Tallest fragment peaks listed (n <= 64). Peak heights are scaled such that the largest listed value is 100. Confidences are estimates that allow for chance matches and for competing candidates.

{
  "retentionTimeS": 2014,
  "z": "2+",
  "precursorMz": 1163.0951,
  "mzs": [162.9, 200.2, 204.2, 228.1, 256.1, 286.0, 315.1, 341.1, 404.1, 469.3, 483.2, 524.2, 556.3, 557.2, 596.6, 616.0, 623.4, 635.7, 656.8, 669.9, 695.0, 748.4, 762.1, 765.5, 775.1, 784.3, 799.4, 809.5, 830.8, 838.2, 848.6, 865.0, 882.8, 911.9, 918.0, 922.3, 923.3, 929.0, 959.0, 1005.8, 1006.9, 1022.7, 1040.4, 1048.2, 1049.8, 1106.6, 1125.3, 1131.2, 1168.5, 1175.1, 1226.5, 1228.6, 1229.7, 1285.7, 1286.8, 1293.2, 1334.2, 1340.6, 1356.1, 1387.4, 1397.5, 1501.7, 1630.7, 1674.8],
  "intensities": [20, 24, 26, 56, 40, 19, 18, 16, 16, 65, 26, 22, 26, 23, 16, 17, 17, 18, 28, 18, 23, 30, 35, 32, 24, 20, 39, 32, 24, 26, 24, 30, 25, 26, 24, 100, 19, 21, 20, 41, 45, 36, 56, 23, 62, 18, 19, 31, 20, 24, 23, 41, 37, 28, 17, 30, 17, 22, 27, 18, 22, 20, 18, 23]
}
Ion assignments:
469.3	y5
556.3	y6 +S
809.5	y9 +GPV
1228.6	y13
1285.7	y14 +G
1674.8	y18
838.2	y18(2+)
922.3	y20(2+) +PA
1005.8	y22(2+) +PA
1049.8	y23(2+) +S
228.1	b2 +NL
483.2	b5 +SPA
1040.4	b11
623.4	a7
200.2	a2 or y2-18
315.1	b3 or y3
1229.7	y13 M+1
1286.8	y14 M+1
Sequences that fit:
* NLSPAPASSSQGPPPQGPVSPGPAK (confidence 0.90)
PTMs: none
Precursor error: -0.2 ppm
Intensity explained: 39%
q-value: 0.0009
Source protein: Endoplasmic reticulum junction formation protein lunapark (Lnpk, Q7TQ95)
Position in protein: 175-199
Protein's organism: Mus musculus
Residues the ladder does not order: N1-L2, P4-A5, P6-A7, S8-Q11, P13-Q16, G17-V19, P21-K25

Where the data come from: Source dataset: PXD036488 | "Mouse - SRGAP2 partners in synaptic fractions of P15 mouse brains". This one is from Mus musculus. Experimental condition: strain: Swiss; material: brain synaptic membrane fraction; time: postnatal day 15; extract: co-immunoprecipitation, on-bead tryptic digest. Protein digestion was performed with trypsin. The spectra come from Orbitrap Fusion, and fragmentation was by HCD. Expect fragment mass errors of up to 0.5 m/z.